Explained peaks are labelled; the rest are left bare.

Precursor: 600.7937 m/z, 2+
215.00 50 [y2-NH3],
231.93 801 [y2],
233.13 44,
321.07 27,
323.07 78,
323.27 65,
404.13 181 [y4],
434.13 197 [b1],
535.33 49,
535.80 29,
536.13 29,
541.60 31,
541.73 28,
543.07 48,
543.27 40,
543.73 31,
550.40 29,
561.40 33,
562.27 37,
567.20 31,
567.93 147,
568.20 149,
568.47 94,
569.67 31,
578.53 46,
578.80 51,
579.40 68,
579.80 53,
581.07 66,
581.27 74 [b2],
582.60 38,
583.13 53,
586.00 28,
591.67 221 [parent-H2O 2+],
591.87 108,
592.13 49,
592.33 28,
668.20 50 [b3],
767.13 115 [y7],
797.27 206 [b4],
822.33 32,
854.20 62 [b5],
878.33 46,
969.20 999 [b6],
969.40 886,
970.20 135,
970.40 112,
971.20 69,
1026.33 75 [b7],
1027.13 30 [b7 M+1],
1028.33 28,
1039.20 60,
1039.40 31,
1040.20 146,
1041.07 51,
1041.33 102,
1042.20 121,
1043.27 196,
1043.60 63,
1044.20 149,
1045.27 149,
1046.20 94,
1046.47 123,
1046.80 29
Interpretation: (tmtpro)-EFSEGDGR (firm)
Mods: a TMTpro tag on the N-terminus
Chemical formula: C44[13C]7H78N12[15N]2O19
Theoretical neutral mass: 1199.5743 Da
Precursor error: -1.2 ppm
Cleavages seen: 7 of 7
From protein: pre-mRNA 3' end processing protein WDR33 (WDR33, Q9C0J8)
Residues: 1060-1067

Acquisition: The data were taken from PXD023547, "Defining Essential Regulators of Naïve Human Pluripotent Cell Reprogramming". Organism: Homo sapiens. The protein sample was treated with trypsin for digestion. Instrument = Orbitrap Fusion Lumos; fragmentation = CID. Fragment tolerance: 0.5 m/z.